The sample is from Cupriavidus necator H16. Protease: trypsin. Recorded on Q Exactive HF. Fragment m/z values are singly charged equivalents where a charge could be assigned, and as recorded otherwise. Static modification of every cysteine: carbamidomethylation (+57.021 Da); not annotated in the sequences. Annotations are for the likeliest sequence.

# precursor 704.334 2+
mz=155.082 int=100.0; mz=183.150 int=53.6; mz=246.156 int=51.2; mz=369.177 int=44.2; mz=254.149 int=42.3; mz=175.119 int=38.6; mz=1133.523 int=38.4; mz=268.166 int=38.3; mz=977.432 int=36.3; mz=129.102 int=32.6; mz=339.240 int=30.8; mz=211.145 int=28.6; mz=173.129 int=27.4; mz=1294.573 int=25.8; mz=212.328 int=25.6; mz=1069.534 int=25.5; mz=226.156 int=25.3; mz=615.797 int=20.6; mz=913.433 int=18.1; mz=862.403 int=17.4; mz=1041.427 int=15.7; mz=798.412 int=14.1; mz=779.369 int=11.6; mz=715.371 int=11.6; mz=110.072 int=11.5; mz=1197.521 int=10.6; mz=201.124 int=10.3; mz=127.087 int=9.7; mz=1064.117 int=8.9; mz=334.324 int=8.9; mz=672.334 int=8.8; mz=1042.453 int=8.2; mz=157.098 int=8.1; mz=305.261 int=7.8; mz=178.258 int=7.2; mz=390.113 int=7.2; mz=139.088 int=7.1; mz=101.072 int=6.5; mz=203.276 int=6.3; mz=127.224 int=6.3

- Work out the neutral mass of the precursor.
  1406.653 Da, obtained as 2 × (m/z − 1.00728).

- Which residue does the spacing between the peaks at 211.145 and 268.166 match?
  The two peaks differ by 57.021; this matches glycine (G), residue mass 57.021.

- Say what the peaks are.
  - y1+, 175.119
- y2+, 246.156
- y7+, 779.369
- y9+, 1041.427
- y11+, 1197.521
- y12+, 1294.573
- b2+, 211.145
- b3+, 268.166
- y7-CH4SO+, 715.371
- y8-CH4SO+, 862.403
- y9-CH4SO+, 977.432
- y11-CH4SO+, 1133.523
- a2+, 183.150
- prec-CH4SO++, 672.334
- int(PGV), 254.149
- int(PGVD), 369.177

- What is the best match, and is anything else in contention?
  LPGVDM(ox)SAVM(ox)EAR, confident

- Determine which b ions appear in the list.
  b2 and b3.

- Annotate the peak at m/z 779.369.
  m/z 779.369 corresponds to y7+, i.e. the last 7 residues (SAVMEAR), charge 1+.

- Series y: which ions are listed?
  y1, y2, y7, y9, y11 and y12.